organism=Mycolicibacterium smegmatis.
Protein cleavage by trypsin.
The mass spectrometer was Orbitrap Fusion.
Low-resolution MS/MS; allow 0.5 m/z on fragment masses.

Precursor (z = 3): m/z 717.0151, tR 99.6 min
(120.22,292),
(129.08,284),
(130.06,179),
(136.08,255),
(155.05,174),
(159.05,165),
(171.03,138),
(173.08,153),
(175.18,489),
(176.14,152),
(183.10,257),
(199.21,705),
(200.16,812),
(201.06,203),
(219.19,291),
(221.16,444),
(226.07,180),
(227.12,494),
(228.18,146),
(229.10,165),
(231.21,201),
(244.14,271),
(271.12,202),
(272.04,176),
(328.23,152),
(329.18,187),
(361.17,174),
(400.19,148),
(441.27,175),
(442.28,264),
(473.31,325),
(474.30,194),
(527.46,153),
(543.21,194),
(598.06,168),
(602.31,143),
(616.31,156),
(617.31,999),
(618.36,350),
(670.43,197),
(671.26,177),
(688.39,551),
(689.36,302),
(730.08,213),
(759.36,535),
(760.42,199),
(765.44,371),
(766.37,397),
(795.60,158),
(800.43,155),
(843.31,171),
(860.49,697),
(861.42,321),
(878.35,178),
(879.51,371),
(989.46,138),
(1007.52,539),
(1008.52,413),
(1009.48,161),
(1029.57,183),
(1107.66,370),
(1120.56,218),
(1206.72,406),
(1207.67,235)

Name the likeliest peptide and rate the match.
1. AQAESEGLDQIFTAAGAQWR: 99%

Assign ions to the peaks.
175.18 (y1) | 361.17 (y2) | 617.31 (y5) | 688.39 (y6) | 759.36 (y7) | 860.49 (y8) | 1007.52 (y9) | 1120.56 (y10) | 200.16 (b2) | 271.12 (b3) | 400.19 (b4) | 616.31 (b6) | 1029.57 (b10) | 795.60 (b16(2+)) | 670.43 (y6-18) | 730.08 (y13-18(2+)) | 183.10 (b2-17) | 120.22 (imm(F)) | 159.05 (imm(W)) | 618.36 (y5 M+1) | 689.36 (y6 M+1) | 760.42 (y7 M+1) | 861.42 (y8 M+1) | 1008.52 (y9 M+1)

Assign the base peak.
m/z 617.31 corresponds to y5, i.e. the last 5 residues (GAQWR), charge 1+.